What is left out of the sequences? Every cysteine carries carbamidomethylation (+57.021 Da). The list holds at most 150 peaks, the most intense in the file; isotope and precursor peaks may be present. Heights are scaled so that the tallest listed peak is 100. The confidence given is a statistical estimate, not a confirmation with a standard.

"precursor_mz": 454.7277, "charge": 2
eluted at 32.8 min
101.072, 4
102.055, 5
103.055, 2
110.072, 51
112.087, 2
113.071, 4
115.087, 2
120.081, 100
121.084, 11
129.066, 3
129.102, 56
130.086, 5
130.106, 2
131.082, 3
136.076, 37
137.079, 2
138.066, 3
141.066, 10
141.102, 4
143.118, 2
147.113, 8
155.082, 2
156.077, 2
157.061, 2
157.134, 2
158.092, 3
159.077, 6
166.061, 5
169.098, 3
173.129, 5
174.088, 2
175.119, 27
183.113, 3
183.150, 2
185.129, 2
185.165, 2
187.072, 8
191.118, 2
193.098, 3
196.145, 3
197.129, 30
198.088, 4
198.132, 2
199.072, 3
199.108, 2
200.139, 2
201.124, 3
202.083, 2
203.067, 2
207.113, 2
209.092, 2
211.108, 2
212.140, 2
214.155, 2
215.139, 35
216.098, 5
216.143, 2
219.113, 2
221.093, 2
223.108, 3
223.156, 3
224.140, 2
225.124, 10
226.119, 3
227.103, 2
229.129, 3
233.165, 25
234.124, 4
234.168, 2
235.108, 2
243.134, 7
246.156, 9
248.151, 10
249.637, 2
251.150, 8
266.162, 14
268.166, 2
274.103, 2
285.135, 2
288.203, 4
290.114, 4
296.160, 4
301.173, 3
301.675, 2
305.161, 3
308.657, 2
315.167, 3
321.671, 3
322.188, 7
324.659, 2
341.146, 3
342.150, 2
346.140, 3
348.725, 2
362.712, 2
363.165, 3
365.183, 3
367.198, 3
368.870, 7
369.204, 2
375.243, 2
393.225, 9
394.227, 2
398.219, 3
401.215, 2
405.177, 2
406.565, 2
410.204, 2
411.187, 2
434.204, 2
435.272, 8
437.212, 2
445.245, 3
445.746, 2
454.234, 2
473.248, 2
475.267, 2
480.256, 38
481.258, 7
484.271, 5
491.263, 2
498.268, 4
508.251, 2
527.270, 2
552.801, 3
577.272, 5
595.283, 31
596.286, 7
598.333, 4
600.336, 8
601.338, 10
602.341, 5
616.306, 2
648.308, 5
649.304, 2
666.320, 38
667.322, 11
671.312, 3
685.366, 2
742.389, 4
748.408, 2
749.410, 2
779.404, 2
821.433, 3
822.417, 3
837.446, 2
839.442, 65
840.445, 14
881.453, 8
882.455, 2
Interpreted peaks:
a1: 102.055
immonium R-NH3: 112.087
immonium F: 120.081
immonium F 13C: 121.084
y1-NH3: 158.092
y1: 175.119
a2: 215.139
a2 13C: 216.143
b2-H2O: 225.124
y2-NH3: 229.129
b2: 243.134
y2: 246.156
int. ADS: 274.103
b3-H2O: 296.160
y6-H2O 2+: 324.659
y3: 393.225
y3 13C: 394.227
b4-H2O: 411.187
y4: 480.256
y4 13C: 481.258
y5-H2O: 577.272
y5: 595.283
y5 13C: 596.286
y6-H2O: 648.308
y6: 666.320
y6 13C: 667.322
y7: 779.404
Proposed peptide: ELADSFAR, probability 99%
PTMs: none | Formula: C39H61N11O14 | Precursor error: +1.0 ppm | Matched intensity: 37% | Measured neutral mass: 907.441 Da | Residues whose order the peaks leave open: none
Another precursor seems to contribute: FIHKPGSYIFR (3+, m/z 455.59): y2 322.188, b3 398.219, y3 435.272, y4 598.333, y5 685.366, y6 742.389, y7 839.442

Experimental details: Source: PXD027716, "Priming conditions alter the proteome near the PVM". Sample organism: Mus musculus. Sample details: strain: T. gondii ME49 expressing GFP and luciferase; material: bone marrow-derived dendritic cells; treatment: Toxoplasma gondii infection; time: 2 h post-infection. Cleaved with trypsin. Fragmentation: HCD; instrument: Q Exactive HF.